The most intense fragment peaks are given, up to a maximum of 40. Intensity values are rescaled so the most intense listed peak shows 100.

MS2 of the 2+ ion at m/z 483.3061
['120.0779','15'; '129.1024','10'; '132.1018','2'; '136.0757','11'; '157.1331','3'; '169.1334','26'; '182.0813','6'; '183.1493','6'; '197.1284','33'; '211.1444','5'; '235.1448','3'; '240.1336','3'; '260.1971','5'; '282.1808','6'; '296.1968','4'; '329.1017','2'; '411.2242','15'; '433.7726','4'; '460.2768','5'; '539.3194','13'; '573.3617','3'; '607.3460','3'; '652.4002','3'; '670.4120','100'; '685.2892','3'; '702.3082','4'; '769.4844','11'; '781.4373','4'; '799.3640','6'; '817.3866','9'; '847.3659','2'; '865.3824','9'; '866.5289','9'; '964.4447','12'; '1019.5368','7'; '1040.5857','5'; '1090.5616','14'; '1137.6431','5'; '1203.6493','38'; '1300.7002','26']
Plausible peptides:
1) VPVPLAEKL | secure, 99%
Modifications: none | Calculated monoisotopic mass: 964.5957 Da | Mass error: +2.0 ppm | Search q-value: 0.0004 | Observed mass: 964.598 Da
Fragment assignments: y6 670.4120 | b2 197.1284 | a2 169.1334 | internal PLAE 411.2242 | internal PLAEK 539.3194 | y7 769.4844 | y8 866.5289 | internal PLA 282.1808 | internal PL-CO 183.1493 | internal PL 211.1444 | y4 460.2768 | y2 260.1971 | b3 296.1968 | y8^2+ 433.7726 | y5 573.3617 | internal PVPLAE 607.3460 | y6-H2O 652.4002 | y1 132.1018

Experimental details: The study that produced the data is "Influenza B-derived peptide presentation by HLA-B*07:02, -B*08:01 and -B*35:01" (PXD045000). Organism: Homo sapiens. The sample: strain: C1R.B*35:01; material: B-lymphoblastoid cells; genotype: transfected with HLA-B*35:01; treatment: uninfected; extract: HLA class I peptides immunopurified with W6/32 antibody; fraction: pool 2. Prep note: protease digestion skipped. Tandem mass spectra were obtained on Q Exactive.